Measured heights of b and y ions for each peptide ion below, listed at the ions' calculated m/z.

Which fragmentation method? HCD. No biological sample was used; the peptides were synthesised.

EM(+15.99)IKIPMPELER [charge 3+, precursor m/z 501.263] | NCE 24
175.119|2 y1
277.085|2 b2
304.162|2 y2
322.174|64 y5^2+
364.704|14 b6^2+
417.246|9 y3
430.224|5 b7^2+
436.221|5 y7^2+
546.288|9 y4
556.810|2 y9^2+
631.348|6 b5
643.341|100 y5
774.381|3 y6
859.442|9 b7
871.434|5 y7

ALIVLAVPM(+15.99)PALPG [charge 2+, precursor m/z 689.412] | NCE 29
173.092|100 y2
185.128|7 b2
286.176|6 y3
298.213|17 b3
397.281|18 b4
454.266|6 y5
510.365|9 b5
581.402|24 b6
680.471|13 b7
698.354|12 y7
797.423|4 y8
924.559|2 b9
1092.649|1 b11
1205.733|1 b12

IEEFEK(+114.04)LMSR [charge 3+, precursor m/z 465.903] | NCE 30
175.119|24 y1
243.134|46 b2
262.151|43 y2
372.177|18 b3
374.710|10 y5^2+
393.191|100 y3
439.232|4 y6^2+
506.276|98 y4
512.766|25 y7^2+
519.245|9 b4
577.287|7 y8^2+
648.288|8 b5
748.413|29 y5
877.456|19 y6
890.425|6 b6
1024.524|15 y7

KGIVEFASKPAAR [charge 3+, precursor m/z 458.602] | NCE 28
175.119|4 y1
186.124|2 b2
207.627|16 y4^2+
246.156|1 y2
271.674|4 y5^2+
299.208|2 b3
315.190|4 y6^2+
317.193|3 y3
350.709|4 y7^2+
398.276|3 b4
414.246|100 y4
424.243|17 y8^2+
488.764|9 y9^2+
527.319|10 b5
529.306|1 b10^2+
538.298|18 y10^2+
542.341|6 y5
594.840|10 y11^2+
623.351|66 y12^2+
629.373|18 y6
674.387|8 b6
700.410|10 y7
745.424|11 b7
832.456|13 b8
847.478|6 y8
960.551|3 b9
976.521|4 y9
1075.589|1 y10

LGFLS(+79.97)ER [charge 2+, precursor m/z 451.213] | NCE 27
171.113|49 b2
175.119|14 y1
292.626|2 y4^2+
304.162|23 y2
318.181|24 b3
366.160|45 y5^2+
394.671|3 y6^2+
471.160|32 y3
584.244|16 y4
731.312|28 y5
788.334|100 y6

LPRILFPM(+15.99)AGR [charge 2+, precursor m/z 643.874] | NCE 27
175.119|54 y1
211.144|13 b2
232.140|100 y2
303.178|7 y3
367.245|41 b3
492.789|11 b8^2+
528.307|8 b9^2+
538.805|67 y9^2+
547.266|24 y5
587.332|34 y10^2+
593.413|29 b5
694.334|21 y6
740.482|59 b6
807.418|23 y7
920.502|34 y8
984.570|13 b8
1055.607|35 b9
1112.629|24 b10

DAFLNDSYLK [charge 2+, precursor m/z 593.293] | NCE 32
147.113|20 y1
187.071|30 b2
260.197|14 y2
334.140|31 b3
423.260|10 y3
510.292|24 y4
625.319|20 y5
739.362|100 y6
852.446|90 y7
999.515|40 y8

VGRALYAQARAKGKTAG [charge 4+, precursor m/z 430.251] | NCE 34
147.076|11 y2
192.621|1 b4^2+
248.124|11 y3
249.163|3 b5^2+
287.175|2 y9^3+
313.198|9 b3
330.695|1 b6^2+
353.540|2 y11^3+
376.219|3 y4
384.235|16 b4
394.741|5 y8^2+
407.895|2 y12^3+
430.259|27 y9^2+
433.241|6 y5
448.262|6 b13^3+
490.960|2 b14^3+
494.288|45 y10^2+
497.319|58 b5
521.302|15 y15^3+
529.807|73 y11^2+
540.309|100 y16^3+
548.322|2 b16^3+
611.339|22 y12^2+
632.373|15 y7
643.378|1 b12^2+
660.383|20 b6
667.881|2 y13^2+
671.889|1 b13^2+
731.420|5 b7
788.474|1 y8
859.511|3 y9
987.569|1 y10

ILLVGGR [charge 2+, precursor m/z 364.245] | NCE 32
175.119|15 y1
227.175|32 b2
232.140|2 y2
289.162|25 y3
340.259|1 b3
388.230|44 y4
501.314|100 y5
614.398|29 y6